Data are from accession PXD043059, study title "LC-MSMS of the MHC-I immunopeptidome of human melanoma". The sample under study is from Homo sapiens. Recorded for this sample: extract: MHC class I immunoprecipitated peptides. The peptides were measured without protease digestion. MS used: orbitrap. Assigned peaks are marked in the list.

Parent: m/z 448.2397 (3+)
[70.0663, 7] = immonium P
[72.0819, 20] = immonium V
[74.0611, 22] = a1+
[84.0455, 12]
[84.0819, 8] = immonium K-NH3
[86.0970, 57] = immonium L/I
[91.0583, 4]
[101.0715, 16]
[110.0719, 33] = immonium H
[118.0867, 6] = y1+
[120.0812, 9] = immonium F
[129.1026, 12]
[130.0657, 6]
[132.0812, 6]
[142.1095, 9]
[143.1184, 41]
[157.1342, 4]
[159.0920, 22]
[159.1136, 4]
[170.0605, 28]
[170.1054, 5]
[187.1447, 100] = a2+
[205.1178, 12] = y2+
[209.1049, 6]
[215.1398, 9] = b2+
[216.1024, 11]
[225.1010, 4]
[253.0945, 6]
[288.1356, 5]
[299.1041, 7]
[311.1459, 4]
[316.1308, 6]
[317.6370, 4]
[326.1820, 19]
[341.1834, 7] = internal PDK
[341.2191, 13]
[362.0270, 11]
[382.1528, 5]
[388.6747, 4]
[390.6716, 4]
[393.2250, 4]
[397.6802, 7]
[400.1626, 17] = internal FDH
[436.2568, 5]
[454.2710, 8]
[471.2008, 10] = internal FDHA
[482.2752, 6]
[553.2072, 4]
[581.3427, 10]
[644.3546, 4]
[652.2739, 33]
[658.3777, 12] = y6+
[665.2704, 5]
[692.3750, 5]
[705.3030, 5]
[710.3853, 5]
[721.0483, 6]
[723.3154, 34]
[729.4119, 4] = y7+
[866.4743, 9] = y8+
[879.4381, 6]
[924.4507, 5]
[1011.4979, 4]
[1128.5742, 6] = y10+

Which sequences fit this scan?
TLFDHAPDKLSV, 0.99

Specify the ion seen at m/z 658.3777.
The signal at m/z 658.3777 is annotated y6+: the last 6 residues (PDKLSV), charge 1+.